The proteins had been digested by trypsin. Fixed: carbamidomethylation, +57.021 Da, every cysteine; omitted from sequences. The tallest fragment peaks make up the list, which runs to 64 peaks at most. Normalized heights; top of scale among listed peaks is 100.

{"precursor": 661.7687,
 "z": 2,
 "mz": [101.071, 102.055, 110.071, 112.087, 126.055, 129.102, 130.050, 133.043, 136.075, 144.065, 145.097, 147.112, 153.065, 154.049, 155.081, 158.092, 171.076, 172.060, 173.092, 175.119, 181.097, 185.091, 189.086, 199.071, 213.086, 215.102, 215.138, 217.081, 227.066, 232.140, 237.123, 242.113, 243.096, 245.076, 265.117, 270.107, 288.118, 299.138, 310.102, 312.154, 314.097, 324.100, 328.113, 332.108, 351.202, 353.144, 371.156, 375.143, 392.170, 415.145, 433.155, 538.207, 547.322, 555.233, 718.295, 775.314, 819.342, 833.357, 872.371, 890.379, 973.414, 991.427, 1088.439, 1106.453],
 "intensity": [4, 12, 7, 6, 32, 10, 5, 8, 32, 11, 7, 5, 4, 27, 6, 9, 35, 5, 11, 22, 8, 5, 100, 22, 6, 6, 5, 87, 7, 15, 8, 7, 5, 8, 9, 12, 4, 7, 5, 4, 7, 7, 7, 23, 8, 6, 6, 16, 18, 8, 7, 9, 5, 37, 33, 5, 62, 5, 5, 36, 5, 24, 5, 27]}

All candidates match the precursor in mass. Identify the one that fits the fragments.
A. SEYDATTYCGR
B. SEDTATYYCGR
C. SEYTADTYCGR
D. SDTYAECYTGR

Best fit: B

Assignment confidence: 99%
Annotation: 102.055 [Imm-E] | 112.087 [Imm-R-NH3] | 133.043 [Imm-C(cam)] | 136.075 [Imm-Y] | 145.097 [int(TA-CO)] | 155.081 [int(TA-H2O)] | 158.092 [y_1-NH3] | 173.092 [int(TA)] | 175.119 [y_1] | 189.086 [a_2] | 199.071 [b_2-H2O] | 217.081 [b_2] | 227.066 [int(ED-H2O)] | 232.140 [y_2] | 237.123 [int(TY-CO)] | 245.076 [int(ED)] | 265.117 [int(TY)] | 270.107 [int(DTA-H2O)] | 288.118 [int(DTA)] | 314.097 [b_3-H2O] | 324.100 [int(YC)] | 332.108 [b_3] | 375.143 [y_3-NH3] | 392.170 [y_3] | 415.145 [b_4-H2O] | 433.155 [b_4] | 538.207 [y_4-NH3] | 555.233 [y_4] | 718.295 [y_5] | 819.342 [y_6] | 872.371 [y_7-H2O] | 890.379 [y_7] | 973.414 [y_8-H2O] | 991.427 [y_8] | 1088.439 [y_9-H2O] | 1106.453 [y_9]